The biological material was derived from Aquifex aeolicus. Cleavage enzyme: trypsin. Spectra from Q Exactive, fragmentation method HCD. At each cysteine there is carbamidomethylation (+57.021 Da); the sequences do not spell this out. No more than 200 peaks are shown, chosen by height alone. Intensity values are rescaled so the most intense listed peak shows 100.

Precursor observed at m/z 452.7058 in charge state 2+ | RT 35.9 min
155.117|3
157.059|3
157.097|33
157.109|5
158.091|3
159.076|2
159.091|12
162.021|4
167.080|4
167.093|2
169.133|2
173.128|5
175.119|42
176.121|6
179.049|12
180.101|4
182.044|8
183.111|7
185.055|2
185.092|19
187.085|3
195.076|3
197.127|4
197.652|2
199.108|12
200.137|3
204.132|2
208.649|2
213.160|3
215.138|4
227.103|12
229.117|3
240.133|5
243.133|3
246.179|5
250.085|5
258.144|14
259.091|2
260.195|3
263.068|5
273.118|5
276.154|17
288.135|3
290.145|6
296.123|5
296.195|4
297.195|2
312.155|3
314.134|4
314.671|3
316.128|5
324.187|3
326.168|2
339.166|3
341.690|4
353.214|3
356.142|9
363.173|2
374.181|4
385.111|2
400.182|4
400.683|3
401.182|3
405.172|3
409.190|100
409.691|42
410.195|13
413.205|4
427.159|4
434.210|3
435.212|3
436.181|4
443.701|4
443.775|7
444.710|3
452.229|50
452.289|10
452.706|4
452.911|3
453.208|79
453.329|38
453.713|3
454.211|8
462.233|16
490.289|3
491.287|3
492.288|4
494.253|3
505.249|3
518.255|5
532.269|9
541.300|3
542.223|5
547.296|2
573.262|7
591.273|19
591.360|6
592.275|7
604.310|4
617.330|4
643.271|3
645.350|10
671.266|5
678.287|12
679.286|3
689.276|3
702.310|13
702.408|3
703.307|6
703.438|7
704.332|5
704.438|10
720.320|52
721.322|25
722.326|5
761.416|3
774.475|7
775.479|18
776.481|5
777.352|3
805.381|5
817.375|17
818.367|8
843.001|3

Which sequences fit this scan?
SPEEWEK, probability 0.98

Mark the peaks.
157.10: a2, 159.09: immonium W, 167.08: b2-H2O, 185.09: b2, 199.11: internal-PE-CO, 227.10: internal-PE, 258.14: y2-H2O, 259.09: internal-EE, 276.15: y2, 288.14: internal-EW-CO, 296.12: b3-H2O, 314.13: b3, 316.13: internal-EW, 356.14: internal-PEE, 400.18: y6-H2O++, 400.68: y6-H2O++ M+1, 401.18: y6-H2O++ M+2, 409.19: y6++, 409.69: y6++ M+1, 410.20: y6++ M+2, 443.70: precursor-H2O++, 452.71: precursor++, 462.23: y3, 542.22: internal-PEEW, 573.26: y4-H2O, 591.27: y4, 592.28: y4 M+1, 671.27: internal-PEEWE, 702.31: y5-H2O, 703.31: y5-H2O M+1, 720.32: y5, 721.32: y5 M+1, 722.33: y5 M+2, 817.38: y6